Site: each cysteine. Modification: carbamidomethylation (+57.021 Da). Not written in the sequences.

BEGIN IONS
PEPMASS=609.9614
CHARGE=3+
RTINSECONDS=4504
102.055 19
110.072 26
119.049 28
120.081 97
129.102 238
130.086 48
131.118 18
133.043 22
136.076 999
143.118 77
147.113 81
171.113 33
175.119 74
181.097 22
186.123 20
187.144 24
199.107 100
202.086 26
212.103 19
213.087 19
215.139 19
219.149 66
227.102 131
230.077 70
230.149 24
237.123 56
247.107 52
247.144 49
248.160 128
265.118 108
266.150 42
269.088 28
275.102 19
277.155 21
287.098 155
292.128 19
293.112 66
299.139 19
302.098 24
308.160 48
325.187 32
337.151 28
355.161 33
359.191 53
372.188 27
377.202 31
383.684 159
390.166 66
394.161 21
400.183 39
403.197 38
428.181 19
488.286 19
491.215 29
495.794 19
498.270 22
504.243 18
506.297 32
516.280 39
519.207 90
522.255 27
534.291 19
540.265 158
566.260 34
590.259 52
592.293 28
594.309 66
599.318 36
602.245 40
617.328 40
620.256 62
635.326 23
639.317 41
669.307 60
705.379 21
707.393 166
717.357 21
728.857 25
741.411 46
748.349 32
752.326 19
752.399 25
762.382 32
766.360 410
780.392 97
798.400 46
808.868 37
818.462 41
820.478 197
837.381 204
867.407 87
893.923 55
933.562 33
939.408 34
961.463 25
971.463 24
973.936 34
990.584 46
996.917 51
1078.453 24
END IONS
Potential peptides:
1) EYKLTYYTPEYETK - high
Mods: none | Error: +0.5 ppm | Cleavages seen: 10 of 13 | Neutral mass: 1826.862 Da
Fragment matches: 147.113 (y1); 248.160 (y2); 377.202 (y3); 540.265 (y4); 669.307 (y5); 766.360 (y6); 383.684 (y6 2+); 867.407 (y7); 293.112 (b2); 534.291 (b4); 798.400 (b6); 961.463 (b7); 129.102 (y1-H2O); 130.086 (y1-NH3); 230.149 (y2-H2O); 359.191 (y3-H2O); 522.255 (y4-H2O); 748.349 (y6-H2O); 275.102 (b2-H2O); 403.197 (b3-H2O); 516.280 (b4-H2O); 617.328 (b5-H2O); 780.392 (b6-H2O); 102.055 (a1); 265.118 (a2); 506.297 (a4); 171.113 (internal TP-CO); 181.097 (internal TP-H2O); 187.144 (internal LT-CO); 199.107 (internal TP); 215.139 (internal LT); 227.102 (internal PE); 390.166 (internal PEY); 394.161 (internal YET); 428.181 (internal TYY); 491.215 (internal YTPE); 519.207 (internal PEYE); 620.256 (internal PEYET); 136.076 (imm(Y))

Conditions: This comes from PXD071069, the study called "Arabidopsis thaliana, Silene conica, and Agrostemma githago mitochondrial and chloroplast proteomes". The sample: organism: Arabidopsis thaliana; strain: Col-0; material: purified chloroplasts from rosette leaves; time: about 9 weeks after sowing; medium: potting mix, short day (10 h light); extract: PreOmics iST lysis, S-trap tryptic digest. Enzyme: trypsin. Mass spectrometer Q Exactive HF, fragmentation HCD.